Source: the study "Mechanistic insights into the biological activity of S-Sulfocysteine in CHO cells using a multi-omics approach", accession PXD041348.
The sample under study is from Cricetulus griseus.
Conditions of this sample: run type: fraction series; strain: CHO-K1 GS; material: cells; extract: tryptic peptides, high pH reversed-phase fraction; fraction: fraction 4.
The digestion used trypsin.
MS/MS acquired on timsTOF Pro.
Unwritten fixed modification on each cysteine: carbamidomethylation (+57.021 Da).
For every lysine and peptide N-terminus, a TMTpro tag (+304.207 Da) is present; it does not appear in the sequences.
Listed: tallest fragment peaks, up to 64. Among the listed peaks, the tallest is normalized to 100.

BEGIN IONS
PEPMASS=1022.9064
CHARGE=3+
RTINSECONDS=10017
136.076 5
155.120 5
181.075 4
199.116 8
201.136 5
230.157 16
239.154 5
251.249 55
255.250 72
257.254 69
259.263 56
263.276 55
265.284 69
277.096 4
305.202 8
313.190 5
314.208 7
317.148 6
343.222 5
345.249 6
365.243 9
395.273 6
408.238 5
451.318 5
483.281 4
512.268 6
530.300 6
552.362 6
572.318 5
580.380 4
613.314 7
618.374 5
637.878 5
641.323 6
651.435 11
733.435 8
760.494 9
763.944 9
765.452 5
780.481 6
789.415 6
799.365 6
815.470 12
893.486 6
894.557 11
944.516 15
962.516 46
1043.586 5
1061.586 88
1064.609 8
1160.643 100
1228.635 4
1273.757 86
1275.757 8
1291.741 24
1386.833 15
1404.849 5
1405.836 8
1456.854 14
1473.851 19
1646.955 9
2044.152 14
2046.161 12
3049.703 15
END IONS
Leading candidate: EGDVGSLVYVMEDGKVEVTK
How sure: fairly high
Modified residues: only the fixed ones
Elemental formula: C117[13C]21H227N25[15N]6O43S
Theoretical neutral mass: 3065.6776 Da
Precursor error: +6.4 ppm
Cleavages seen: 6 of 19
Taxon: Cricetulus griseus
Measured neutral mass: 3065.697 Da
Peak assignments: b8 at 1061.586 | b7 at 962.516 | b7-H2O at 944.516 | y3 at 651.435 | y8-H2O^2+ at 733.435 | y2 at 552.362 | y4 at 780.481 | y1 at 451.318 | b8-H2O at 1043.586 | immonium Y at 136.076